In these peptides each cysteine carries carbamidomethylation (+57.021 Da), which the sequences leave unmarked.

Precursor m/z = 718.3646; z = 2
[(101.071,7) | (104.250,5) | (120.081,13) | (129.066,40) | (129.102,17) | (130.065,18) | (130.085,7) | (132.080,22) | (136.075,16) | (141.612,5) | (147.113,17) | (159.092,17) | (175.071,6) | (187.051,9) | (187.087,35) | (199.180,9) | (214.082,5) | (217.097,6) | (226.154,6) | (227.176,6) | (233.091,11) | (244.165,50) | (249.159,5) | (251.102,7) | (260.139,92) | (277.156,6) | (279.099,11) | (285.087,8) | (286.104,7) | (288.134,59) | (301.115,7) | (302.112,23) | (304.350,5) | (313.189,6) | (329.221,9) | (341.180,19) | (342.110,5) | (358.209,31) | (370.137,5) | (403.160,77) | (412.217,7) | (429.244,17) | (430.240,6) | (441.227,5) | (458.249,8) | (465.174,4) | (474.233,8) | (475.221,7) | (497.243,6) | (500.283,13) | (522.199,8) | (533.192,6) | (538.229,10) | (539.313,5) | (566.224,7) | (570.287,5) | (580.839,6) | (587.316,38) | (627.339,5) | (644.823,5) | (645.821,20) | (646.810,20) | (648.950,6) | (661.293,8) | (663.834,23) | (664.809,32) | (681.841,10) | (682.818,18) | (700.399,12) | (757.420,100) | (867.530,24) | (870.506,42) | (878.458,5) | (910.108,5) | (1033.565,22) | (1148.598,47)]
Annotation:
147.113  y1 +K
244.165  y2 +P
358.209  y3 +N
429.244  y4 +A
500.283  y5 +A
587.316  y6 +S
700.399  y7 +L
757.420  y8 +G
870.506  y9 +L
1033.565  y10 +Y
1148.598  y11 +D
288.134  b2 +TW
403.160  b3 +D
566.224  b4 +Y
129.102  y1-H2O
130.085  y1-NH3
226.154  y2-H2O
341.180  y3-NH3
412.217  y4-NH3
570.287  y6-NH3
661.293  b5-H2O
260.139  a2
538.229  a4
249.159  internal YL-CO
251.102  internal DY-CO
277.156  internal YL
279.099  internal DY
302.112  internal WD
465.174  internal WDY
136.075  Imm-Y
159.092  Imm-W
Candidate sequences:
1. TWDYLGLSAANPK: 99%
PTMs: none | Chemical formula: C66H98N16O20 | Theoretical neutral mass: 1434.7143 Da | Protein: Subtilisin-like protease SBT3.6 (SBT3.6, Q8L7I2) | Position in protein: 117-129 | Order not fixed by the main ion series: T1-W2

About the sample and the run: Sample details: organism: Arabidopsis thaliana; strain: Columbia; material: native 2D gel piece of submerged culture medium; genotype: wild type; medium: B5 liquid medium with 1% sucrose; extract: in-gel Lys-C/trypsin digest. Proteolysis: trypsin. MS instrument: Q Exactive | fragmentation: HCD.